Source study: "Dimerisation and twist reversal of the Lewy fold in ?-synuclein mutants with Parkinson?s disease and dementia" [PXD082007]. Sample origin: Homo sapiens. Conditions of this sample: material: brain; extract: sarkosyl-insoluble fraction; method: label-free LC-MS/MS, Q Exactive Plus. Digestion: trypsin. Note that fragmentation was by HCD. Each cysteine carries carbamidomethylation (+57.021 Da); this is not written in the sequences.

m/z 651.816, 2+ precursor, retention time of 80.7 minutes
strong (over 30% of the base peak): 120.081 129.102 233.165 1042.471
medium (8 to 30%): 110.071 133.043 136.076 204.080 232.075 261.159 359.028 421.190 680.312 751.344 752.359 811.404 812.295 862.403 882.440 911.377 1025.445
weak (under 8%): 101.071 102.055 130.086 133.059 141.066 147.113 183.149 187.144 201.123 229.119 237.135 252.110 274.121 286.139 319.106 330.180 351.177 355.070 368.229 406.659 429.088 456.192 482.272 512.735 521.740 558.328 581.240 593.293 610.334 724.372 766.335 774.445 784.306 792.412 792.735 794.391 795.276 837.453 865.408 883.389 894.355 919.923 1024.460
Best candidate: FICASNQNHVL (very strong)
Calculated mass: 1301.6187 Da | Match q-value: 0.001 | From protein: Threonine synthase-like 1 (THNSL1, Q8IYQ7) | Protein's organism: Homo sapiens | Precursor neutral mass: 1301.617 Da | Cleavage: one end was not made by the enzyme
Annotation:
- 368.23: y(3)
- 482.27: y(4)
- 610.33: y(5)
- 724.37: y(6)
- 811.40: y(7)
- 882.44: y(8)
- 1042.47: y(9)
- 521.74: y(9)++
- 261.16: b(2)
- 421.19: b(3)
- 865.41: y(8)-NH3
- 1024.46: y(9)-H2O
- 1025.45: y(9)-NH3
- 512.74: y(9)-H2O++
- 233.17: a(2)
- 204.08: internal CA-CO
- 232.08: internal CA
- 237.14: internal HV
- 252.11: internal NH
- 274.12: internal IC
- 319.11: internal CAS
- 351.18: internal NHV
- 101.07: imm(Q)
- 110.07: imm(H)
- 120.08: imm(F)
- 133.04: imm(C(cam))